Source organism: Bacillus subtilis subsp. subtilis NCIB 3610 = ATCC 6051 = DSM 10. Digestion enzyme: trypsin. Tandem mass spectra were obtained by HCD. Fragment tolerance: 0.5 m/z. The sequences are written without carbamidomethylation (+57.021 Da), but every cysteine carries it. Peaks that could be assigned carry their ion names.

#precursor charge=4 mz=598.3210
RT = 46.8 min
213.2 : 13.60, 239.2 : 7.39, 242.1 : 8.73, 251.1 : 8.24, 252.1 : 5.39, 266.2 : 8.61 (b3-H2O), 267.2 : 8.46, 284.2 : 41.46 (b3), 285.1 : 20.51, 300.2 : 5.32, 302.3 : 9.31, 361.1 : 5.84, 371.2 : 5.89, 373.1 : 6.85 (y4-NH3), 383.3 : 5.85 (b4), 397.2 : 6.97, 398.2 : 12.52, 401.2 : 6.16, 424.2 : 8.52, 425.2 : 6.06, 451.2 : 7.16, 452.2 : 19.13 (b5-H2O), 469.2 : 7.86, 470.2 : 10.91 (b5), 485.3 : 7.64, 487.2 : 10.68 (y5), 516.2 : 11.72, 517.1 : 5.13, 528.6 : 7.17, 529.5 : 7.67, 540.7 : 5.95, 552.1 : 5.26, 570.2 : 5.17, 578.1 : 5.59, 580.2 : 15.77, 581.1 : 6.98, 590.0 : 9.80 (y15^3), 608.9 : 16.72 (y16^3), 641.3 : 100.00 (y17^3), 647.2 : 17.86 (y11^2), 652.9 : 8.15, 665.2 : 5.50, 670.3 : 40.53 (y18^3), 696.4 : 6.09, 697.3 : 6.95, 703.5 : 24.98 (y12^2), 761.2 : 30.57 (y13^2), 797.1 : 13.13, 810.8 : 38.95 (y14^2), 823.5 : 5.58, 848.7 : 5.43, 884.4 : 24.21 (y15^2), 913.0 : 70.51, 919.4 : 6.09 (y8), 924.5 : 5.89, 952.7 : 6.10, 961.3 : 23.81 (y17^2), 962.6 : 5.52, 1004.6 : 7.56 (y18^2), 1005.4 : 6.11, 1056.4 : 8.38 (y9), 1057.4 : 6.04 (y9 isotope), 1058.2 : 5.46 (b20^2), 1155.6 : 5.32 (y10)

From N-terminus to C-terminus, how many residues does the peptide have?
Its length is 22 residues.

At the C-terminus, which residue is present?
That is lysine (K).

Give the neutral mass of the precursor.
2389.255 Da, where the mass equals 4 times (m/z − 1.00728).

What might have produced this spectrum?
GLLVSPGFVDLHVHFREPGGEK
Confidence: 99%

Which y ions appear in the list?
y5, y8, y9, y10, y11, y12, y13, y14, y15, y16, y17 and y18.

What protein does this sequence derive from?
Dihydroorotase (pyrC, P25995), residues 48 to 69.

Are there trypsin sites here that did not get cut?
Number missed: 1, directly after R16.